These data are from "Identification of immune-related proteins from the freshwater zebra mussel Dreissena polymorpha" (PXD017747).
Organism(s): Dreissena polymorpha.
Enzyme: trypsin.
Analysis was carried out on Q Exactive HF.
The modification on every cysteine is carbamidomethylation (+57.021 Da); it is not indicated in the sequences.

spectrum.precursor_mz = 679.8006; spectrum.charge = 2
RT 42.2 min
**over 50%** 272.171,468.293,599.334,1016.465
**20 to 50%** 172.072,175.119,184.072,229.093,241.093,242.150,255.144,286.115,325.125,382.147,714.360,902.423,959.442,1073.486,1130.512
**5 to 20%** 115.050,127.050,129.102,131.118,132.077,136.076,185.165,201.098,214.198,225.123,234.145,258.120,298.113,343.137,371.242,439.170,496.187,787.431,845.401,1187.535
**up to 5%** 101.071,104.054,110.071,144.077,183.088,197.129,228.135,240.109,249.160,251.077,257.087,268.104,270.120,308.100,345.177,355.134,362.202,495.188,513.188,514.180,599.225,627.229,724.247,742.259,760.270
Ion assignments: y1 175.119, y2 272.171, y3 371.242, y4 468.293, y5 599.334, y6 714.360, y7 845.401, y8 902.423, y9 959.442, y10 1016.465, y11 1073.486, y12 1130.512, y13 1187.535, b2 115.050, b3 172.072, b4 229.093, b5 286.115, b6 343.137, b11 760.270, y2-NH3 255.144, b5-H2O 268.104, b6-H2O 325.125, b7-H2O 382.147, b8-H2O 439.170, b9-H2O 496.187, b10-H2O 627.229, b11-H2O 742.259, a3 144.077, a4 201.098, a5 258.120, int. PV 197.129, imm M 104.054
First choice: GGGGGGGGGMDMPVPR (confident, 99%)
Mass error: -0.0 ppm
Matched intensity: 75%
Bonds covered: 14 of 15
Observed mass: 1357.587 Da